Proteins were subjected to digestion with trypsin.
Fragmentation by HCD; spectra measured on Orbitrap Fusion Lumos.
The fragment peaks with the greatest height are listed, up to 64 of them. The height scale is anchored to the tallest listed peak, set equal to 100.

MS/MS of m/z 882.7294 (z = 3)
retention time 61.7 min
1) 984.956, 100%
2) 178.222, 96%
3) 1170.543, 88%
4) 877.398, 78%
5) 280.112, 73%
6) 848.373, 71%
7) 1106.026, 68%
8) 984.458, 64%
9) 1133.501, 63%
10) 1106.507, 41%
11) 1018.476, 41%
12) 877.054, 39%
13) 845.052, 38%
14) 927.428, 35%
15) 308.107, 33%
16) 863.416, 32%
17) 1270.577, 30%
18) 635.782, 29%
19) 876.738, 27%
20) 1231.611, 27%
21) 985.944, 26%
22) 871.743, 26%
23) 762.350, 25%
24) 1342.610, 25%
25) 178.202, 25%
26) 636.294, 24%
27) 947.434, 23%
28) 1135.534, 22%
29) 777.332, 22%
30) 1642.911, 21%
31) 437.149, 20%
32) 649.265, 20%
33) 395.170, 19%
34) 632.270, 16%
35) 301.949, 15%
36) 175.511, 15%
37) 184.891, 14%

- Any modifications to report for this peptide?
  Reportable modification: yes; carbamidomethylation on C1, a diglycine remnant of ubiquitin on K4 and carbamidomethylation on C21.

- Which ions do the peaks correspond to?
  y5 (649.27), y6 +Q (777.33), y7 +A (848.37), y8 +V (947.43), y9 +A (1018.48), y10 +D (1133.50), y11 +H (1270.58), y11²⁺ (635.78), y17²⁺ (927.43), y18²⁺ +N (984.46), b2 +C[+57.0215]F (308.11), b3 +E (437.15), b8 (1106.51), y14-NH3²⁺ (762.35), a2 (280.11), precursor-H2O³⁺ (876.74), precursor-NH3³⁺ (877.05), AAHD internal (395.17), y18²⁺ isotope (984.96)

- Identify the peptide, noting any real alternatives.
  1. C[+57.0215]FEK[+114.0429]NEAIQAAHDAVAQEGQC[+57.0215]R (confidence 0.99)

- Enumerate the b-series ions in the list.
  b2, b3 and b8.

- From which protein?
  Ubiquitin carboxyl-terminal hydrolase isozyme L1 (UCHL1, P09936), residues 132 to 153.

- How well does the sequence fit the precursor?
  Theoretical m/z 882.7310; mass error -1.8 ppm.